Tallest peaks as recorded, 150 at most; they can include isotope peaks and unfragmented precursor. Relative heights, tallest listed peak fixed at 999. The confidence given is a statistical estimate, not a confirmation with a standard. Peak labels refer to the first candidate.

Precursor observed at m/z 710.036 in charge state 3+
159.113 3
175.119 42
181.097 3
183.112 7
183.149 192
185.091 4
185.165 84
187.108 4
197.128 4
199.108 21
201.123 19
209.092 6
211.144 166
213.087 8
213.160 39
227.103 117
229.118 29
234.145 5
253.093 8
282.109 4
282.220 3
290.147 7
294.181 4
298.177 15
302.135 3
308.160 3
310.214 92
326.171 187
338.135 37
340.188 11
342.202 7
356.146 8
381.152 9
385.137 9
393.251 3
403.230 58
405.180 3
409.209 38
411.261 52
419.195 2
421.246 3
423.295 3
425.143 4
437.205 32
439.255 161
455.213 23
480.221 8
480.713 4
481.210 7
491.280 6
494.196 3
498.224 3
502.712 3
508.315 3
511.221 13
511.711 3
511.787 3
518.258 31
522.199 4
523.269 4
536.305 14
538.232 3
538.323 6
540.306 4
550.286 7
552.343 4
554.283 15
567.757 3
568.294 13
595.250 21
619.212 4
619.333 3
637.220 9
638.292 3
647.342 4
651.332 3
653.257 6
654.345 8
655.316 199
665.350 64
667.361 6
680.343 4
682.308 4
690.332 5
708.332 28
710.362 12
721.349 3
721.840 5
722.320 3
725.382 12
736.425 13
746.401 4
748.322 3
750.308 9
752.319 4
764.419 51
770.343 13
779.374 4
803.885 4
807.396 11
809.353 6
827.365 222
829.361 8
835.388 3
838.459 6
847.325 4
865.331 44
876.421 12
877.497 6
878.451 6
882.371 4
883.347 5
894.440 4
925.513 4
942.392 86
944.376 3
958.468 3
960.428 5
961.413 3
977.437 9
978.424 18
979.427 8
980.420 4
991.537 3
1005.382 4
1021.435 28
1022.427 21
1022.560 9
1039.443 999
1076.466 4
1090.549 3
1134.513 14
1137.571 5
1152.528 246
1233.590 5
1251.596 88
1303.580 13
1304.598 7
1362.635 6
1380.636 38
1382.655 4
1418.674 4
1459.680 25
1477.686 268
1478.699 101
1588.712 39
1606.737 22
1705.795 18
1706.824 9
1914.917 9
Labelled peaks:
| m/z | ion |
|---|---|
| 175.119 | y1 |
| 290.147 | y2 |
| 403.230 | y3 |
| 518.258 | y4 |
| 655.316 | y5 |
| 770.343 | y6 |
| 827.365 | y7 |
| 942.392 | y8 |
| 1039.443 | y9 |
| 1152.528 | y10 |
| 1251.596 | y11 |
| 1380.636 | y12 |
| 1477.686 | y13 |
| 1606.737 | y14 |
| 1705.795 | y15 |
| 958.468 | y17++ |
| 213.160 | b2 |
| 310.214 | b3 |
| 423.295 | b4 |
| 877.497 | b8 |
| 638.292 | y5-NH3 |
| 809.353 | y7-H2O |
| 405.180 | y7-H2O++ |
| 1021.435 | y9-H2O |
| 511.221 | y9-H2O++ |
| 511.711 | y9-NH3++ |
| 1134.513 | y10-H2O |
| 567.757 | y10-H2O++ |
| 1233.590 | y11-H2O |
| 1362.635 | y12-H2O |
| 682.308 | y12-NH3++ |
| 1459.680 | y13-H2O |
| 1588.712 | y14-H2O |
| 185.165 | a2 |
| 282.220 | a3 |
| 183.149 | PI-CO internal |
| 185.091 | PD-CO internal |
| 197.128 | VP internal |
| 199.108 | EP-CO internal |
| 201.123 | VE-CO internal |
| 209.092 | EP-H2O internal |
| 211.144 | PI internal |
| 213.087 | PD internal |
| 227.103 | EP internal |
| 229.118 | VE internal |
| 253.093 | DH internal |
| 308.160 | VEP-H2O internal |
| 326.171 | VEP internal |
| 338.135 | EPE-H2O internal |
| 342.202 | IVE internal |
| 356.146 | EPE internal |
| 385.137 | PDGD internal |
| 425.143 | DGDH internal |
| 439.255 | PIVE internal |
| 455.213 | VEPE internal |
| 536.305 | PIVEP internal |
| 637.220 | PDGDHD internal |
| 651.332 | PEVLPD internal |
| 665.350 | PIVEPE internal |
| 1478.699 | y13 M+1 |
Shortlist:
- IVPIVEPEVLPDGDHDLDR - secure, 99%
Modifications: none
Elemental formula: C94H150N24O32
Monoisotopic mass: 2127.0848 Da
Share of listed intensity explained: 84%
Bond coverage: 17 of 18
Protein: Fructose-bisphosphate aldolase (g.16778, A0A1B6GBI6)
Protein positions: 47-65
Measured neutral mass: 2127.086 Da
Residues the ladder does not order: I1-V2

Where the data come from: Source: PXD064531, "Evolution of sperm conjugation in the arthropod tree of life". Conditions of this sample: organism: Cuerna striata; material: spermatostyles (pooled from several males); extract: SDS-PAGE gel slice, in-gel tryptic digest; fraction: gel slice 3. The digest was prepared with trypsin. Spectrometer: Orbitrap Fusion Lumos.